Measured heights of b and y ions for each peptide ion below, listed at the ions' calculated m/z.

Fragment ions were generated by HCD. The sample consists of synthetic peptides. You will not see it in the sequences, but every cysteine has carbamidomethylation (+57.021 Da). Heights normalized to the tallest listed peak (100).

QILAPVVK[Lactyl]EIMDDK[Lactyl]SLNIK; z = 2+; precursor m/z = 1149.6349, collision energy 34
#1 Peak: 147.1128, Intensity: 32 (y1)
#2 Peak: 242.1499, Intensity: 100 (b2)
#3 Peak: 260.1969, Intensity: 11 (y2)
#4 Peak: 355.2340, Intensity: 64 (b3)
#5 Peak: 374.2398, Intensity: 28 (y3)
#6 Peak: 426.2711, Intensity: 26 (b4)
#7 Peak: 487.3239, Intensity: 17 (y4)
#8 Peak: 574.3559, Intensity: 27 (y5)
#9 Peak: 689.3502, Intensity: 23 (y11(2+))
#10 Peak: 721.4607, Intensity: 5 (b7)
#11 Peak: 774.4720, Intensity: 40 (y6)
#12 Peak: 789.4082, Intensity: 9 (y12(2+))
#13 Peak: 889.4989, Intensity: 32 (y7)
#14 Peak: 937.0030, Intensity: 5 (y15(2+))
#15 Peak: 1004.5259, Intensity: 34 (y8)
#16 Peak: 1135.5664, Intensity: 64 (y9)
#17 Peak: 1248.6504, Intensity: 39 (y10)
#18 Peak: 1377.6930, Intensity: 52 (y11)
#19 Peak: 1577.8091, Intensity: 44 (y12)
#20 Peak: 1676.8776, Intensity: 27 (y13)
#21 Peak: 1872.9987, Intensity: 57 (y15)
#22 Peak: 1944.0358, Intensity: 7 (y16)

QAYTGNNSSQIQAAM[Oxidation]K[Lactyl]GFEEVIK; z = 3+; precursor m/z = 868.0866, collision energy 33
#1 Peak: 147.1128, Intensity: 64 (y1)
#2 Peak: 200.1030, Intensity: 34 (b2)
#3 Peak: 260.1969, Intensity: 42 (y2)
#4 Peak: 359.2653, Intensity: 25 (y3)
#5 Peak: 363.1663, Intensity: 35 (b3)
#6 Peak: 464.2140, Intensity: 7 (b4)
#7 Peak: 488.3079, Intensity: 27 (y4)
#8 Peak: 584.7996, Intensity: 9 (y9(2+))
#9 Peak: 617.3505, Intensity: 22 (y5)
#10 Peak: 635.2784, Intensity: 11 (b6)
#11 Peak: 749.3213, Intensity: 8 (b7)
#12 Peak: 764.4189, Intensity: 22 (y6)
#13 Peak: 821.4404, Intensity: 100 (y7)
#14 Peak: 836.3533, Intensity: 16 (b8)
#15 Peak: 1021.5565, Intensity: 43 (y8)
#16 Peak: 1051.4440, Intensity: 25 (b10)
#17 Peak: 1168.5918, Intensity: 35 (y9)
#18 Peak: 1239.6289, Intensity: 38 (y10)
#19 Peak: 1310.6660, Intensity: 37 (y11)
#20 Peak: 1438.7246, Intensity: 24 (y12)

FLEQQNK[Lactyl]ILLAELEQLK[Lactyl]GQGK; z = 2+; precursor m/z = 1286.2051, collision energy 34
#1 Peak: 147.1128, Intensity: 6 (y1)
#2 Peak: 204.1343, Intensity: 26 (y2)
#3 Peak: 261.1598, Intensity: 38 (b2)
#4 Peak: 332.1928, Intensity: 16 (y3)
#5 Peak: 389.2143, Intensity: 100 (y4)
#6 Peak: 390.2024, Intensity: 6 (b3)
#7 Peak: 518.2609, Intensity: 13 (b4)
#8 Peak: 589.3304, Intensity: 82 (y5)
#9 Peak: 646.3195, Intensity: 13 (b5)
#10 Peak: 702.4145, Intensity: 31 (y6)
#11 Peak: 760.3624, Intensity: 7 (b6)
#12 Peak: 830.4730, Intensity: 21 (y7)
#13 Peak: 959.5156, Intensity: 18 (y8)
#14 Peak: 1072.5997, Intensity: 19 (y9)
#15 Peak: 1186.6466, Intensity: 8 (b9)
#16 Peak: 1201.6423, Intensity: 19 (y10)
#17 Peak: 1272.6794, Intensity: 35 (y11)
#18 Peak: 1385.7634, Intensity: 18 (y12)
#19 Peak: 1498.8475, Intensity: 24 (y13)
#20 Peak: 1611.9316, Intensity: 8 (y14)

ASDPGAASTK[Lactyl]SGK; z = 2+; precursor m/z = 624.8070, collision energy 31
#1 Peak: 147.1128, Intensity: 12 (y1)
#2 Peak: 159.0764, Intensity: 3 (b2)
#3 Peak: 204.1343, Intensity: 1 (y2)
#4 Peak: 274.1034, Intensity: 10 (b3)
#5 Peak: 291.1663, Intensity: 10 (y3)
#6 Peak: 411.2218, Intensity: 1 (y8(2+))
#7 Peak: 428.1776, Intensity: 2 (b5)
#8 Peak: 439.7325, Intensity: 1 (y9(2+))
#9 Peak: 488.2589, Intensity: 100 (y10(2+))
#10 Peak: 499.2147, Intensity: 9 (b6)
#11 Peak: 545.7724, Intensity: 4 (y11(2+))
#12 Peak: 589.2884, Intensity: 3 (y12(2+))
#13 Peak: 592.3301, Intensity: 13 (y5)
#14 Peak: 657.2839, Intensity: 1 (b8)
#15 Peak: 679.3621, Intensity: 18 (y6)
#16 Peak: 750.3992, Intensity: 41 (y7)
#17 Peak: 821.4363, Intensity: 13 (y8)
#18 Peak: 878.4578, Intensity: 27 (y9)
#19 Peak: 975.5106, Intensity: 26 (y10)
#20 Peak: 1090.5375, Intensity: 1 (y11)

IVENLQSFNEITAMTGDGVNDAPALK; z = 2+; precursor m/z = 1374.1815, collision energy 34
#1 Peak: 147.1128, Intensity: 11 (y1)
#2 Peak: 213.1598, Intensity: 17 (b2)
#3 Peak: 260.1969, Intensity: 19 (y2)
#4 Peak: 342.2024, Intensity: 14 (b3)
#5 Peak: 428.2867, Intensity: 100 (y4)
#6 Peak: 456.2453, Intensity: 38 (b4)
#7 Peak: 499.3239, Intensity: 57 (y5)
#8 Peak: 569.3293, Intensity: 32 (b5)
#9 Peak: 728.3937, Intensity: 36 (y7)
#10 Peak: 884.4836, Intensity: 54 (y9)
#11 Peak: 999.5106, Intensity: 9 (y10)
#12 Peak: 1056.5320, Intensity: 36 (y11)
#13 Peak: 1157.5797, Intensity: 35 (y12)
#14 Peak: 1174.5739, Intensity: 22 (b10)
#15 Peak: 1288.6201, Intensity: 41 (y13)
#16 Peak: 1359.6573, Intensity: 24 (y14)
#17 Peak: 1460.7050, Intensity: 41 (y15)
#18 Peak: 1573.7891, Intensity: 21 (y16)
#19 Peak: 1816.8745, Intensity: 15 (y18)

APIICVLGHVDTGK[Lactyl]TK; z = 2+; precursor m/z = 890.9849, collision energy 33
#1 Peak: 147.1128, Intensity: 16 (y1)
#2 Peak: 169.0972, Intensity: 57 (b2)
#3 Peak: 248.1605, Intensity: 27 (y2)
#4 Peak: 282.1812, Intensity: 83 (b3)
#5 Peak: 395.2653, Intensity: 28 (b4)
#6 Peak: 448.2766, Intensity: 9 (y3)
#7 Peak: 479.2536, Intensity: 3 (y8(2+))
#8 Peak: 505.2980, Intensity: 21 (y4)
#9 Peak: 564.3064, Intensity: 4 (y10(2+))
#10 Peak: 606.3457, Intensity: 54 (y5)
#11 Peak: 613.8406, Intensity: 5 (y11(2+))
#12 Peak: 721.3727, Intensity: 36 (y6)
#13 Peak: 806.9400, Intensity: 3 (y14(2+))
#14 Peak: 820.4411, Intensity: 33 (y7)
#15 Peak: 824.4698, Intensity: 7 (b8)
#16 Peak: 957.5000, Intensity: 42 (y8)
#17 Peak: 1014.5214, Intensity: 100 (y9)
#18 Peak: 1127.6055, Intensity: 74 (y10)
#19 Peak: 1226.6740, Intensity: 42 (y11)

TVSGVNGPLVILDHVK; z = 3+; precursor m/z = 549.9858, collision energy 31
#1 Peak: 147.1128, Intensity: 38 (y1)
#2 Peak: 201.1234, Intensity: 100 (b2)
#3 Peak: 246.1812, Intensity: 7 (y2)
#4 Peak: 306.1792, Intensity: 6 (y5(2+))
#5 Peak: 362.7213, Intensity: 7 (y6(2+))
#6 Peak: 383.2401, Intensity: 27 (y3)
#7 Peak: 412.2554, Intensity: 1 (y7(2+))
#8 Peak: 498.2671, Intensity: 24 (y4)
#9 Peak: 517.3239, Intensity: 23 (y9(2+))
#10 Peak: 545.8346, Intensity: 11 (y10(2+))
#11 Peak: 602.8561, Intensity: 3 (y11(2+))
#12 Peak: 611.3511, Intensity: 41 (y5)
#13 Peak: 615.3097, Intensity: 19 (b7)
#14 Peak: 652.3903, Intensity: 1 (y12(2+))
#15 Peak: 680.9010, Intensity: 3 (y13(2+))
#16 Peak: 712.3624, Intensity: 2 (b8)
#17 Peak: 724.4352, Intensity: 97 (y6)
#18 Peak: 751.4223, Intensity: 3 (b15(2+))
#19 Peak: 823.5036, Intensity: 44 (y7)
#20 Peak: 924.5149, Intensity: 1 (b10)
#21 Peak: 936.5877, Intensity: 6 (y8)
#22 Peak: 1033.6405, Intensity: 21 (y9)
#23 Peak: 1090.6619, Intensity: 18 (y10)
#24 Peak: 1204.7048, Intensity: 8 (y11)

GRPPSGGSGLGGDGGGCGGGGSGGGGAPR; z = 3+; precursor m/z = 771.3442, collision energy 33
#1 Peak: 175.1190, Intensity: 16 (y1)
#2 Peak: 214.1299, Intensity: 15 (b2)
#3 Peak: 272.1717, Intensity: 18 (y2)
#4 Peak: 343.2088, Intensity: 4 (y3)
#5 Peak: 377.1855, Intensity: 4 (b9(2+))
#6 Peak: 400.2303, Intensity: 5 (y4)
#7 Peak: 433.7276, Intensity: 5 (b10(2+))
#8 Peak: 457.2518, Intensity: 10 (y5)
#9 Peak: 495.2674, Intensity: 3 (b5)
#10 Peak: 514.2732, Intensity: 18 (y6)
#11 Peak: 523.7252, Intensity: 10 (y13(2+))
#12 Peak: 548.2625, Intensity: 5 (b13(2+))
#13 Peak: 552.2360, Intensity: 4 (y14(2+))
#14 Peak: 552.2889, Intensity: 5 (b6)
#15 Peak: 571.2947, Intensity: 38 (y7)
#16 Peak: 605.2840, Intensity: 5 (b15(2+))
#17 Peak: 609.3104, Intensity: 5 (b7)
#18 Peak: 633.7947, Intensity: 6 (b16(2+))
#19 Peak: 658.3267, Intensity: 22 (y8)
#20 Peak: 696.3423, Intensity: 6 (b8)
#21 Peak: 713.8101, Intensity: 4 (b17(2+))
#22 Peak: 715.3482, Intensity: 25 (y9)
#23 Peak: 742.3208, Intensity: 4 (b18(2+))
#24 Peak: 753.3638, Intensity: 20 (b9)
#25 Peak: 772.3696, Intensity: 42 (y10)
#26 Peak: 829.3911, Intensity: 40 (y11)
#27 Peak: 866.4479, Intensity: 28 (b10)
#28 Peak: 886.4126, Intensity: 100 (y12)
#29 Peak: 923.4694, Intensity: 16 (b11)
#30 Peak: 980.4908, Intensity: 10 (b12)
#31 Peak: 1046.4432, Intensity: 20 (y13)
#32 Peak: 1049.9514, Intensity: 16 (y27(2+))
#33 Peak: 1095.5178, Intensity: 24 (b13)
#34 Peak: 1103.4647, Intensity: 13 (y14)
#35 Peak: 1152.5392, Intensity: 11 (b14)
#36 Peak: 1160.4861, Intensity: 7 (y15)
#37 Peak: 1209.5607, Intensity: 13 (b15)
#38 Peak: 1217.5076, Intensity: 16 (y16)
#39 Peak: 1266.5822, Intensity: 21 (b16)
#40 Peak: 1332.5345, Intensity: 6 (y17)
#41 Peak: 1426.6128, Intensity: 5 (b17)
#42 Peak: 1446.5775, Intensity: 8 (y19)

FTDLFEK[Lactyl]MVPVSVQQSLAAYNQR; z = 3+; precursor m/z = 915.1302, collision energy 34
#1 Peak: 175.1190, Intensity: 45 (y1)
#2 Peak: 249.1234, Intensity: 16 (b2)
#3 Peak: 364.1503, Intensity: 16 (b3)
#4 Peak: 417.2205, Intensity: 21 (y3)
#5 Peak: 418.2247, Intensity: 8 (y7(2+))
#6 Peak: 477.2344, Intensity: 40 (b4)
#7 Peak: 580.2838, Intensity: 45 (y4)
#8 Peak: 624.3028, Intensity: 15 (b5)
#9 Peak: 651.3209, Intensity: 60 (y5)
#10 Peak: 722.3580, Intensity: 100 (y6)
#11 Peak: 783.3997, Intensity: 22 (b13(2+))
#12 Peak: 835.4421, Intensity: 53 (y7)
#13 Peak: 922.4741, Intensity: 82 (y8)
#14 Peak: 953.4615, Intensity: 15 (b7)
#15 Peak: 1050.5327, Intensity: 45 (y9)
#16 Peak: 1082.5533, Intensity: 21 (b19(2+))
#17 Peak: 1084.5020, Intensity: 14 (b8)
#18 Peak: 1183.5704, Intensity: 18 (b9)
#19 Peak: 1364.6917, Intensity: 23 (y12)
#20 Peak: 1560.8129, Intensity: 14 (y14)

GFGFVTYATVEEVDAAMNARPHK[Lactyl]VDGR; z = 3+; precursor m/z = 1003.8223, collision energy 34
#1 Peak: 175.1190, Intensity: 10 (y1)
#2 Peak: 205.0972, Intensity: 32 (b2)
#3 Peak: 232.1404, Intensity: 100 (y2)
#4 Peak: 262.1186, Intensity: 39 (b3)
#5 Peak: 347.1674, Intensity: 5 (y3)
#6 Peak: 409.1870, Intensity: 12 (b4)
#7 Peak: 446.2358, Intensity: 3 (y4)
#8 Peak: 508.2554, Intensity: 4 (b5)
#9 Peak: 609.3031, Intensity: 3 (b6)
#10 Peak: 676.8463, Intensity: 2 (y11(2+))
#11 Peak: 712.3648, Intensity: 2 (y12(2+))
#12 Peak: 747.8834, Intensity: 65 (y13(2+))
#13 Peak: 805.3968, Intensity: 7 (y14(2+))
#14 Peak: 854.9310, Intensity: 15 (y15(2+))
#15 Peak: 880.4636, Intensity: 22 (y7)
#16 Peak: 919.4523, Intensity: 16 (y16(2+))
#17 Peak: 983.9736, Intensity: 22 (y17(2+))
#18 Peak: 1033.5078, Intensity: 16 (y18(2+))
#19 Peak: 1084.0316, Intensity: 36 (y19(2+))
#20 Peak: 1119.5502, Intensity: 38 (y20(2+))
#21 Peak: 1201.0819, Intensity: 31 (y21(2+))
#22 Peak: 1251.6057, Intensity: 52 (y22(2+))
#23 Peak: 1301.1399, Intensity: 15 (y23(2+))